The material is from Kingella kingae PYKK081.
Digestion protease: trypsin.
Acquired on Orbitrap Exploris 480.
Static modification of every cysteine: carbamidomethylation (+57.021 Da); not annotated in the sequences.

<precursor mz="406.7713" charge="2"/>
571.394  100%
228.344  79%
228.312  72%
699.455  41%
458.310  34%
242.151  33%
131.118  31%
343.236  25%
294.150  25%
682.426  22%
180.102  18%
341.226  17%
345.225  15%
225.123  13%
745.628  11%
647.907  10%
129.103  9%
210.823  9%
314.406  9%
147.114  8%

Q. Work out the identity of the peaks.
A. 571.394: y5, 699.455: y6, 458.310: y4, 242.151: b2, 682.426: y6-NH3, 345.225: y3, 225.123: b2-NH3

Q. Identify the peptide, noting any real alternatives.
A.
1. IQLIGLR (confidence 0.99)

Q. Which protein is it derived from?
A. Chaperone protein ClpB (clpB, A0AAX2J6K0), residues 779 to 785.

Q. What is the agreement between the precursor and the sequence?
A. With a calculated m/z of 406.7713, the error comes to +0.1 ppm.

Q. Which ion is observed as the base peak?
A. m/z 571.394 is assigned as y5, that is, the last 5 residues (LIGLR), charge 1+.